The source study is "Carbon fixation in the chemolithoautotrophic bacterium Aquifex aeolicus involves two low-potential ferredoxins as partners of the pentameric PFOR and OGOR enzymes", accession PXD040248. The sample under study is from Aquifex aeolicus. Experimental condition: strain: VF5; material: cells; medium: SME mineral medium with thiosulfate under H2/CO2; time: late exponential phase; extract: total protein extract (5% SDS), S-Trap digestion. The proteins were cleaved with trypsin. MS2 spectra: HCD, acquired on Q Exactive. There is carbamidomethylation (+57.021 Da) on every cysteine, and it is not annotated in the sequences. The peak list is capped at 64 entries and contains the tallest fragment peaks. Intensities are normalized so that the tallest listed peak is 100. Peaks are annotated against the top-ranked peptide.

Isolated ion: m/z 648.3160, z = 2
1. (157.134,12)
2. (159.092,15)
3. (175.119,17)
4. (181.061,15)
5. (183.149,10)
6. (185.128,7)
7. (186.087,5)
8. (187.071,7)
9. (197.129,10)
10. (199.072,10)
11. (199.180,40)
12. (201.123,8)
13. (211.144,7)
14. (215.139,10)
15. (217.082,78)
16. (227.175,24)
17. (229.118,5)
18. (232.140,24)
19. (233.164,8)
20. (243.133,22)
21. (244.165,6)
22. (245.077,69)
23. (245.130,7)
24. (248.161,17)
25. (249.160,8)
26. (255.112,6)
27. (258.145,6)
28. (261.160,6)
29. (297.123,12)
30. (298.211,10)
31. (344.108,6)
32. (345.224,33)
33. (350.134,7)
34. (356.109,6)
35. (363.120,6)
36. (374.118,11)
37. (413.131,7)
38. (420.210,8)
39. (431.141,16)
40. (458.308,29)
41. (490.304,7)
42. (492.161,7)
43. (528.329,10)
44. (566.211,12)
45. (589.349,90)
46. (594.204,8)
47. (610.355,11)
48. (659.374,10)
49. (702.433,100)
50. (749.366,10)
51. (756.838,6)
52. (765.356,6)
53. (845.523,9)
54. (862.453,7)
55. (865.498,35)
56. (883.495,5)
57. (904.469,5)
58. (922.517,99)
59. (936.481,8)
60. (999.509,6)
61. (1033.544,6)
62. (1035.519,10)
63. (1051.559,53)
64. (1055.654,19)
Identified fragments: y1 +R 175.119 | y2 +G 232.140 | y3 +L 345.224 | y4 +I 458.308 | y5 +M 589.349 | y6 +I 702.433 | y7 +Y 865.498 | y8 +G 922.517 | y9 +E 1051.559 | b2 +DE 245.077 | b3 +E 374.118 | b4 +G 431.141 | b5 +Y 594.204 | y9-H2O 1033.544 | b3-H2O 356.109 | b4-H2O 413.131 | a2 217.082 | a5 566.211 | internal EG 187.071 | internal IL-CO 199.180 | internal IL 227.175 | internal IM 245.130 | internal EGY 350.134
Best candidate: DEEGYIMILGR (confidence 0.99)
Mods: none
Formula: C56H90N14O19S
Calculated mass: 1294.6227 Da
Matched intensity: 68%
Bonds covered: 9 of 10
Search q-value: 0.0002
Source protein: Acetyl-coenzyme A synthetase c-terminal (acs', O67871)
Location: 9-19
Taxon: Aquifex aeolicus
Measured neutral mass: 1294.617 Da
Order not shown by the fragments: D1-E2